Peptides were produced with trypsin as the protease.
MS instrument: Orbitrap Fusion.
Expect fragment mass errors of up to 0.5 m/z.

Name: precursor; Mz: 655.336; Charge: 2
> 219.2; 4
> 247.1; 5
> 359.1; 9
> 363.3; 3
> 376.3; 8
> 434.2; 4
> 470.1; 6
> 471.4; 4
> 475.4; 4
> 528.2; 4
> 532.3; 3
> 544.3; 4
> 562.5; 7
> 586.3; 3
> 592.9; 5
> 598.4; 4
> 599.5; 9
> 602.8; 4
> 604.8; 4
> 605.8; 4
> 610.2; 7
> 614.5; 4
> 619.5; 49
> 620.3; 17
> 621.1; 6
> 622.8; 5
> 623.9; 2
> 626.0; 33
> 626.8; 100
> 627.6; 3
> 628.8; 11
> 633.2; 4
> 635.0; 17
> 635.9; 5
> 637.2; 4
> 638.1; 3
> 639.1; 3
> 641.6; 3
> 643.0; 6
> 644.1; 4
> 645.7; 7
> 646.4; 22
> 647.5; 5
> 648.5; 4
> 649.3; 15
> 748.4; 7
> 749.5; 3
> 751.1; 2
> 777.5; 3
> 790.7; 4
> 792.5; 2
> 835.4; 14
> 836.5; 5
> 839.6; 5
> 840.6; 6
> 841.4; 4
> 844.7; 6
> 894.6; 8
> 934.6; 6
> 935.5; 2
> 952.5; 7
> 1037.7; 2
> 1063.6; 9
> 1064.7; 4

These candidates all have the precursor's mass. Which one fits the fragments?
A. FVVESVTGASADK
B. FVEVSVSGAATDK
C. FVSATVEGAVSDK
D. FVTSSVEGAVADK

(B)

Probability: 0.99
Marked peaks: 363.3 -> y3, 434.2 -> y4, 649.3 -> y7, 835.4 -> y9, 934.6 -> y10, 1063.6 -> y11, 247.1 -> b2, 376.3 -> b3, 475.4 -> b4, 219.2 -> a2, 646.4 -> prec-H2O²⁺, 836.5 -> y9 isotope, 935.5 -> y10 isotope, 1064.7 -> y11 isotope